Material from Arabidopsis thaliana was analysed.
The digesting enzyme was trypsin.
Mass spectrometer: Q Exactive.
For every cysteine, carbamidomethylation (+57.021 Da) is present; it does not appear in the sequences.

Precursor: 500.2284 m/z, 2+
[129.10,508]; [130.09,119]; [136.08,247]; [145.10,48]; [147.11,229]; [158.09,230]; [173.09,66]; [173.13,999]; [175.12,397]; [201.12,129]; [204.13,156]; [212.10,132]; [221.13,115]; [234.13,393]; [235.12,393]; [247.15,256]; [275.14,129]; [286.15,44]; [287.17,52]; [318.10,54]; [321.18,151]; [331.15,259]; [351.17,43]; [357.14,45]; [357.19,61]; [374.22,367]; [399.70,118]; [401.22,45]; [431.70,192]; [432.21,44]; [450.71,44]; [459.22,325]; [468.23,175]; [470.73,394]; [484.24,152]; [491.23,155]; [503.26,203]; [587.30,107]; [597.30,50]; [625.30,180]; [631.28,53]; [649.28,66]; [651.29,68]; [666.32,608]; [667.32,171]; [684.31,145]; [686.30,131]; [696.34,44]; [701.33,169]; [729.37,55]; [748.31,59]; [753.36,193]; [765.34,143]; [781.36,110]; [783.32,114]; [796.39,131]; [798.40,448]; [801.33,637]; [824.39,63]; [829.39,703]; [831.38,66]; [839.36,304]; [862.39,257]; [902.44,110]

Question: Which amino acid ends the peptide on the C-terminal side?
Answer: It is lysine (K).

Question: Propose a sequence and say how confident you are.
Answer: HPNWNM(ox)GK (confident, 99%)

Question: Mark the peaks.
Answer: y1-H2O+ 129.10; y1-NH3+ 130.09; y1+ 147.11; y2+ 204.13; b2+ 235.12; y3-CH4SO+ 287.17; b3-H2O+ 331.15; y3+ 351.17; y7-CH4SO++ 399.70; y4-CH4SO+ 401.22; y7++ 431.70; parent-CH4SO++ 468.23; b5-H2O+ 631.28; b5+ 649.28; y5+ 651.29; y6-CH4SO+ 701.33; y6-NH3+ 748.31; y6+ 765.34; y7+ 862.39